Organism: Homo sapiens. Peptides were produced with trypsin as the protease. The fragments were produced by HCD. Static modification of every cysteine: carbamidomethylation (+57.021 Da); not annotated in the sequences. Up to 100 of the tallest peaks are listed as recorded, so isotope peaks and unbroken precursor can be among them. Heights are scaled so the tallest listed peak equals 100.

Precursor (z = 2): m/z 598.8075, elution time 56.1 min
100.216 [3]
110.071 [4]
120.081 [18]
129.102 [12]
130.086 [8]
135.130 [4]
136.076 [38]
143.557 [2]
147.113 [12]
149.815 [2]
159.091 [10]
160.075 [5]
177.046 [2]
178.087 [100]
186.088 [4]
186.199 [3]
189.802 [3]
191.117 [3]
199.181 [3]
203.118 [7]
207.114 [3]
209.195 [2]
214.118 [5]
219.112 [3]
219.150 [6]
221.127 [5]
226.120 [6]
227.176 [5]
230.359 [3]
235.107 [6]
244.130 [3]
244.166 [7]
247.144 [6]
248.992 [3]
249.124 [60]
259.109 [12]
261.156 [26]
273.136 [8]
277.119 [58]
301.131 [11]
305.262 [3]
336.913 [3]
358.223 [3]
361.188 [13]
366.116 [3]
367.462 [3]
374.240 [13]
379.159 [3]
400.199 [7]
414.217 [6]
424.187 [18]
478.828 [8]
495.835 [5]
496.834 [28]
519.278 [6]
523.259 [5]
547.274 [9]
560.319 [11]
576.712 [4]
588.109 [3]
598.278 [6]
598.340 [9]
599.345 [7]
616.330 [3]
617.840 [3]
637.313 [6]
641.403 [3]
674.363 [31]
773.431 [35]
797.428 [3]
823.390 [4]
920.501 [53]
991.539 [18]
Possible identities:
  (+42.01)-YAFVNWINK, confident, 99%
Calculated monoisotopic mass: 1195.6026 Da
Assignments: 120.081 immonium F | 129.102 y1-H2O | 130.086 y1-NH3 | 136.076 immonium Y | 147.113 y1 | 159.091 immonium W | 178.087 a1 | 191.117 internal AF-CO | 214.118 internal VN | 219.112 internal AF | 219.150 internal FV-CO | 244.130 y2-NH3 | 247.144 internal FV | 249.124 a2 | 259.109 b2-H2O | 261.156 y2 | 273.136 internal NW-CO | 277.119 b2 | 301.131 internal NW | 361.188 internal FVN | 374.240 y3 | 400.199 internal VNW | 414.217 internal NWI | 424.187 b3 | 523.259 b4 | 560.319 y4 | 674.363 y5 | 773.431 y6 | 920.501 y7 | 991.539 y8